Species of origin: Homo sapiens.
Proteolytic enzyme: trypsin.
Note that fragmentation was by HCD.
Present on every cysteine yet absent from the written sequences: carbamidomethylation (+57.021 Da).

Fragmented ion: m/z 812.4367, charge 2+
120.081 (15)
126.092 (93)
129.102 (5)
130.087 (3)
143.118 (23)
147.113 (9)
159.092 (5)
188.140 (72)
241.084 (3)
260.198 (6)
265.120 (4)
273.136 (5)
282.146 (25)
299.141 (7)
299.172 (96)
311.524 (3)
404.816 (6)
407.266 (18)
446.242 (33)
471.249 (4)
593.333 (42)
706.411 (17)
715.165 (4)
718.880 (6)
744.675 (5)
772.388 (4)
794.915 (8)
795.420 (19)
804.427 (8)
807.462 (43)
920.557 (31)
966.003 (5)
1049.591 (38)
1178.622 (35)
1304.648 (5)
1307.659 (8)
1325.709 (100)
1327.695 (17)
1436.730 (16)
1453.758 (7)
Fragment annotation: y(1) +K (147.113); y(2) +L (260.198); y(3) +F (407.266); y(5) +GE (593.333); y(6) +L (706.411); y(7) +T (807.462); y(8) +L (920.557); y(9) +E (1049.591); y(10) +E (1178.622); y(11) +F (1325.709); y(12) +Q (1453.758); b(2) +[Acetyl]-KQ (299.172); b(3) +F (446.242); y(1)-18 (129.102); y(1)-17 (130.087); y(12)-17 (1436.730); y(12)-17(2+) (718.880); b(2)-17 (282.146); a(1) (143.118); imm(F) (120.081)
Peptide: [Acetyl]-KQFEELTLGEFLK (low, 60%); K[Acetyl]QFEELTLGEFLK (low, 40%)
Taxon: Homo sapiens